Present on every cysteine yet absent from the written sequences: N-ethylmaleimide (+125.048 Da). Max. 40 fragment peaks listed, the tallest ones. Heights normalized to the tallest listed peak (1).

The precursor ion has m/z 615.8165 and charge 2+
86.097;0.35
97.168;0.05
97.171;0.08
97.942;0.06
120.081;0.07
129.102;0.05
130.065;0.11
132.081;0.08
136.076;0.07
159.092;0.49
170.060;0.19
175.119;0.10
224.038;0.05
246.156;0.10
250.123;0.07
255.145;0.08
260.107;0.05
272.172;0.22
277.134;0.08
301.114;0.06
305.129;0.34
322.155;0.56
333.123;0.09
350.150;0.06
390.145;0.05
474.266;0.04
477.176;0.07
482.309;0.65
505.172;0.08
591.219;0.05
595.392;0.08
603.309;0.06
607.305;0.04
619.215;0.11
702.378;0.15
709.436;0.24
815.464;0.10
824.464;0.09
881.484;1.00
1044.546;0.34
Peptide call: WYGDNLPLPR
Confidence: 99%
Other possibilities: n/a
Mods: none; Intensity explained: 68%; Source protein: Ubiquitin carboxyl-terminal hydrolase 32 (Usp32, M9PD06); Neutral mass: 1229.618 Da; Order taken from the database: P7-L8
Assignments: 86.097 = L/I immonium; 136.076 = Y immonium; 159.092 = W immonium; 175.119 = y1; 255.145 = y2-17; 272.172 = y2; 322.155 = a2; 350.150 = b2; 482.309 = y4; 595.392 = y5; 607.305 = p-17(2+); 619.215 = b5-17; 709.436 = y6; 824.464 = y7; 881.484 = y8; 1044.546 = y9

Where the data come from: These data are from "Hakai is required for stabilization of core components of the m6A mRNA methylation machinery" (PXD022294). Sample species: Drosophila melanogaster. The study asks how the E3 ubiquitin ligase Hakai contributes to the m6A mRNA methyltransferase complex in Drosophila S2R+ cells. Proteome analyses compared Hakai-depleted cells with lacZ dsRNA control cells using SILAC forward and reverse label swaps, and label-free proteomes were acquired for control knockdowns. The sample: strain: S2R+; material: cells; genotype: control knockdown (lacZ dsRNA). Digestion was done with trypsin. How were the spectra acquired? On Q Exactive Plus, using HCD.